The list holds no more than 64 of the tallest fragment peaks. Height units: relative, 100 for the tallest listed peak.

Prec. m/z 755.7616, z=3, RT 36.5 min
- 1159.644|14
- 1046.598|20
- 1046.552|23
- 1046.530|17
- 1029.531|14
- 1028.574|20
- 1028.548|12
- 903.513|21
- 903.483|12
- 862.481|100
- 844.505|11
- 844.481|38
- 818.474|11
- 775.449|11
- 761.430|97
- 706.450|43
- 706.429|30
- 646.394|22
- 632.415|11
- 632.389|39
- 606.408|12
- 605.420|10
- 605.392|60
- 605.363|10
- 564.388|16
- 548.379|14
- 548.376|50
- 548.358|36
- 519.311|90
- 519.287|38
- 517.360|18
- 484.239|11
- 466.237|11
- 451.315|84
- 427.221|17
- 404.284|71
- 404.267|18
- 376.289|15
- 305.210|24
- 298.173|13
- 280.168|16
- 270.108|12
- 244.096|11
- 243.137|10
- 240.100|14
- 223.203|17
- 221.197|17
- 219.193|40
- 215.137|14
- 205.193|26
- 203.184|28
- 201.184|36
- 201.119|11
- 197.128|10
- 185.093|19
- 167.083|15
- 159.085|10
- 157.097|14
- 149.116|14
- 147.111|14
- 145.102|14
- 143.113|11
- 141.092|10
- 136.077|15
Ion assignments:
- 157.097: internal-PS-28
- 167.083: internal-PS-18
- 185.093: internal-PS
- 197.128: internal-TL-18
- 215.137: internal-TL
- 298.173: internal-PSL
- 305.210: intact tag
- 376.289: a1
- 404.284: b1
- 427.221: internal-PSLE
- 451.315: y1
- 484.239: internal-PSLEG
- 519.311: b2
- 548.376: y2
- 605.392: y3
- 632.389: b3
- 706.450: y4
- 761.430: b4
- 844.481: b5-18
- 862.481: b5
- 1028.548: b7-18
- 1046.552: b7
- 1159.644: b8
What it could be:
1) [iTRAQ8plex]-VDIETPSLEGTLTGPK[iTRAQ8plex] [99%]
Calculated monoisotopic mass: 2264.2725 Da | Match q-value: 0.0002 | Source protein: AHNAK nucleoprotein (AHNAK, A0ABI8ARF9) | Residues: 467-482

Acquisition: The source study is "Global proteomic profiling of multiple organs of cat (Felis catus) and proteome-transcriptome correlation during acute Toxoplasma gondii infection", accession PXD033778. Source species: Felis catus. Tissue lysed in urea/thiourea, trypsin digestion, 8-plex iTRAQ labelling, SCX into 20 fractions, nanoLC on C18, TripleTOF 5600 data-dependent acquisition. Digestion enzyme: trypsin. Spectra were acquired on TripleTOF 5600.